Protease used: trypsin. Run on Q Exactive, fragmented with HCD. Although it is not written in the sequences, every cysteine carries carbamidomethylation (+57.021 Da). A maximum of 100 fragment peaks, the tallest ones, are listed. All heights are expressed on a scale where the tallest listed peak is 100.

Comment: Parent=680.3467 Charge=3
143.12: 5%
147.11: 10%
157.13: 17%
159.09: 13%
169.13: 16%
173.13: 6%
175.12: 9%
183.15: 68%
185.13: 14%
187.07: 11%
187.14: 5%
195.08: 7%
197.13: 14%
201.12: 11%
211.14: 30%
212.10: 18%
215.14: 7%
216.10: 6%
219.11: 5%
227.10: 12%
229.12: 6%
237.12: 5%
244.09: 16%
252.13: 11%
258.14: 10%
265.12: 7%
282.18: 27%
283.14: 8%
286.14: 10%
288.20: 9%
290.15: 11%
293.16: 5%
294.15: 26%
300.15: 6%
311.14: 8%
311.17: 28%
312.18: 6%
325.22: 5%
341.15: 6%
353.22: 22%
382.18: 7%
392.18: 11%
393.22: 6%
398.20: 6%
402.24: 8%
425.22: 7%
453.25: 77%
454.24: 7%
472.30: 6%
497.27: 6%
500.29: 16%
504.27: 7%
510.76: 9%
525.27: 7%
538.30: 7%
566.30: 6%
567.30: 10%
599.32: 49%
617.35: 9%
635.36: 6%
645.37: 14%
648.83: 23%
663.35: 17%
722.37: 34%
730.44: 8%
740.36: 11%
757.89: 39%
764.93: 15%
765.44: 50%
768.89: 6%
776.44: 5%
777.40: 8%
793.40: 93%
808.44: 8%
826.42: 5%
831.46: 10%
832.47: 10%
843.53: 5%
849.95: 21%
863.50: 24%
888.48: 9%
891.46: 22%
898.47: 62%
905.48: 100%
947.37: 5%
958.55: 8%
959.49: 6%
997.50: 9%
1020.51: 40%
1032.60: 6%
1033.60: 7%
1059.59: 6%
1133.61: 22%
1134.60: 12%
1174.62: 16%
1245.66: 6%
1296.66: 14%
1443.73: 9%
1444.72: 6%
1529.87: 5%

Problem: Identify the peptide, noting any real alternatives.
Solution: GGEPIAAFYLDPYSRPASK (prob. 99%)

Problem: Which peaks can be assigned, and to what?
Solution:
| m/z | ion |
|---|---|
| 147.11 | y1 |
| 157.13 | internal IA-CO |
| 183.15 | internal PI-CO |
| 185.13 | internal IA |
| 187.07 | internal GE |
| 201.12 | internal LD-CO |
| 211.14 | internal PI |
| 216.10 | a3 |
| 219.11 | internal AF |
| 227.10 | internal EP |
| 229.12 | internal LD |
| 244.09 | b3 |
| 282.18 | internal PIA |
| 283.14 | internal FY-CO |
| 290.15 | internal AAF |
| 311.14 | internal FY |
| 341.15 | b4 |
| 353.22 | internal PIAA |
| 382.18 | internal AFY |
| 392.18 | internal YLD |
| 402.24 | y4 |
| 453.25 | y8++ |
| 497.27 | a6 |
| 500.29 | internal PIAAF |
| 510.76 | y9++ |
| 525.27 | b6 |
| 567.30 | y10++ |
| 599.32 | y16+++ |
| 645.37 | y6 |
| 648.83 | y11++ |
| 663.35 | internal PIAAFY |
| 722.37 | y12++ |
| 757.89 | y13++ |
| 793.40 | y14++ |
| 808.44 | y7 |
| 849.95 | y15++ |
| 898.47 | y16++ |
| 905.48 | y8 |
| 1020.51 | y9 |
| 1296.66 | y11 |
| 1443.73 | y12 |